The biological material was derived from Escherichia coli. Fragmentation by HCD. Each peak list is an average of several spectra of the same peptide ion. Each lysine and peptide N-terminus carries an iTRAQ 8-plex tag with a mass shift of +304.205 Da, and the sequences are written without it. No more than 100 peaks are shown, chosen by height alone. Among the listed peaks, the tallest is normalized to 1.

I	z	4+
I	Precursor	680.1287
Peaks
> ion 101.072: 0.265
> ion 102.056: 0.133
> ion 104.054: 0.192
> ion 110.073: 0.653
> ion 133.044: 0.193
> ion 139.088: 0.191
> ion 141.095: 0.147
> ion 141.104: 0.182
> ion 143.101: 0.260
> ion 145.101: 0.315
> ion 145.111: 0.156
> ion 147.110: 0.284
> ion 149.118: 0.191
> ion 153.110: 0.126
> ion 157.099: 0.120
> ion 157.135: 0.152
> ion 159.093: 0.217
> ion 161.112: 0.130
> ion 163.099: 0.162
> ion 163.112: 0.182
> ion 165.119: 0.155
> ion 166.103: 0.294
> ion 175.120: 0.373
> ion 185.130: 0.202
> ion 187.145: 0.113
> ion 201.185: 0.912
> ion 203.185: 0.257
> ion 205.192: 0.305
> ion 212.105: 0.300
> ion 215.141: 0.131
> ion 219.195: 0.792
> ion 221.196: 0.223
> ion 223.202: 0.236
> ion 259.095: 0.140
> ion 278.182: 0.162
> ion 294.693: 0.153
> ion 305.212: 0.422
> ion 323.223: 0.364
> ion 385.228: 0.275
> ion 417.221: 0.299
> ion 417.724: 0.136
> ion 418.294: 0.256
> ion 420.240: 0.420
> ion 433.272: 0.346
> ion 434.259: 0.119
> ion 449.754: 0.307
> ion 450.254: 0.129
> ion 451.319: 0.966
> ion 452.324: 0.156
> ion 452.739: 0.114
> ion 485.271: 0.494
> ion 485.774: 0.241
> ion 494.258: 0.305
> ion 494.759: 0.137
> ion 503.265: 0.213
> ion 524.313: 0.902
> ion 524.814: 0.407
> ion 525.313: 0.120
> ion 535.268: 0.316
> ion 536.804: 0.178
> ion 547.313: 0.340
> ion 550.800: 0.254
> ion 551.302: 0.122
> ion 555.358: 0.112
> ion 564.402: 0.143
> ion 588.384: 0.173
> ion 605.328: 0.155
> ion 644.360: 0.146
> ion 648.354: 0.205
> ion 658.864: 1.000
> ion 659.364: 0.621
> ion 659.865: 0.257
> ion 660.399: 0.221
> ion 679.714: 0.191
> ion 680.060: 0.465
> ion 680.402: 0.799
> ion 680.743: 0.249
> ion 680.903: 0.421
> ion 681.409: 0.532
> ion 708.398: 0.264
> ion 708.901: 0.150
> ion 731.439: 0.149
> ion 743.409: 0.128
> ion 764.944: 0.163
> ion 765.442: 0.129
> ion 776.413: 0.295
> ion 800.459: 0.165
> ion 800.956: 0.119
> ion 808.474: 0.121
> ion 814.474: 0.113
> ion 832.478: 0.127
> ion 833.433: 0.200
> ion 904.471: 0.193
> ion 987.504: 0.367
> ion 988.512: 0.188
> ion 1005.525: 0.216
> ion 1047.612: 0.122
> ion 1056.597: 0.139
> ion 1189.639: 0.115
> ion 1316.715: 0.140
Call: N[+0.9840]DLQGATLAIVPGDPDRVEK
How sure: 99%
Other contenders: n/a
Modifications: deamidation on N1 | Calculated mass: 2716.4857 Da | Bonds covered: 13 of 19 | Source protein: Uridine phosphorylase (udp, P12758) | Location: 14-33 | Protein's organism: Escherichia coli | Stretches of unproven order: P12-D14, P15-E19
Peak assignments: {"658.864": "y9 2+", "451.319": "y1", "524.313": "y6 2+", "659.364": "y9 2+ 13C", "305.212": "whole tag", "420.240": "b1", "524.814": "y6 2+ 13C", "987.504": "b7-H2O", "535.268": "b2", "776.413": "b4", "101.072": "imm. Q", "708.398": "y10 2+", "659.865": "y9 2+ 13C2", "1005.525": "b7", "648.354": "b3", "833.433": "b5", "904.471": "b6", "988.512": "b7-H2O 13C", "800.459": "y12 2+", "764.944": "y11 2+", "452.324": "y1 13C", "708.901": "y10 2+ 13C", "1316.715": "y9", "102.056": "imm. E", "765.442": "y11 2+ 13C", "1047.612": "y6", "525.313": "y6 2+ 13C2", "800.956": "y12 2+ 13C", "1189.639": "b9"}